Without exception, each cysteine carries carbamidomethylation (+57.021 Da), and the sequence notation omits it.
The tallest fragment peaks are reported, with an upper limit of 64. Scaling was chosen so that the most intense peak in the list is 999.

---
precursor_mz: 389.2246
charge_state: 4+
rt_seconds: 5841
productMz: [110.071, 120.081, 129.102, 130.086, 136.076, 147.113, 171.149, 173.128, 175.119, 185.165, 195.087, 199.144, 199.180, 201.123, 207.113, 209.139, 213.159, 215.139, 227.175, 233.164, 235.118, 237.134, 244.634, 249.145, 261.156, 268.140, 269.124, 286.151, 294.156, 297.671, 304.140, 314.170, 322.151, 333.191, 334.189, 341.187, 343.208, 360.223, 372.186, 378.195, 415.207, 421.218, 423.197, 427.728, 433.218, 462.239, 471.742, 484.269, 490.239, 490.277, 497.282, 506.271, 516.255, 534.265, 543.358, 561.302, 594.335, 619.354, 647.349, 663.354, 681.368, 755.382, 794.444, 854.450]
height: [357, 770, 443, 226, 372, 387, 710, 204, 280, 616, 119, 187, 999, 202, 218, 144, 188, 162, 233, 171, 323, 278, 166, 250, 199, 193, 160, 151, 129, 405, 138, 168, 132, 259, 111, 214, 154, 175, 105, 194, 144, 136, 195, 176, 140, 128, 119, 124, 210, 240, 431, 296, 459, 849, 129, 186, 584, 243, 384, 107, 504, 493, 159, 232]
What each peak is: 199.180 = internal IL-CO; 534.265 = b4; 120.081 = imm. F; 594.335 = y5; 681.368 = y6; 516.255 = b4-H2O; 129.102 = y1-H2O; 497.282 = y4; 297.671 = y5++; 147.113 = y1; 647.349 = b5; 110.071 = imm. H; 235.118 = internal PH; 506.271 = a4; 237.134 = internal HV; 249.145 = y4++; 619.354 = a5; 227.175 = internal IL; 130.086 = y1-NH3; 341.187 = y6++; 173.128 = internal IS-CO; 201.123 = internal IS; 261.156 = y2; 268.140 = b2-H2O; 360.223 = y3; 215.139 = internal TI; 269.124 = b2-NH3; 794.444 = y7; 286.151 = b2; 415.207 = b3-H2O; 209.139 = internal HV-CO; 433.218 = b3; 304.140 = internal SPH-H2O; 421.218 = internal SPHV; 322.151 = internal SPH; 334.189 = internal PHV; 663.354 = y6-H2O
Proposed sequence: ERFTILISPHVNK (very strong, 99%)
Modifications: none | Formula: C71H116N20O19 | Calculated monoisotopic mass: 1552.8726 Da | Error: -2.1 ppm | Share of listed intensity explained: 64% | Backbone bonds with an ion: 11 of 12 | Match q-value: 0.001 | Observed mass: 1552.869 Da | Residues the ladder does not order: E1-R2

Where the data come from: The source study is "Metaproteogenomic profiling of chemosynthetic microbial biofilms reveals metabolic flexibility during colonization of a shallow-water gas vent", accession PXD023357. The sample: organism: microbial mat metagenome (Epsilon- and Gammaproteobacteria); material: filamentous microbial biofilm; setting: shallow-water marine gas vent, about 3 m depth; extract: total protein, Laemmli buffer and urea, in-gel trypsin digest; method: label-free nanoLC-MS/MS, C18, Q Exactive HF, data-dependent acquisition. Digested with trypsin.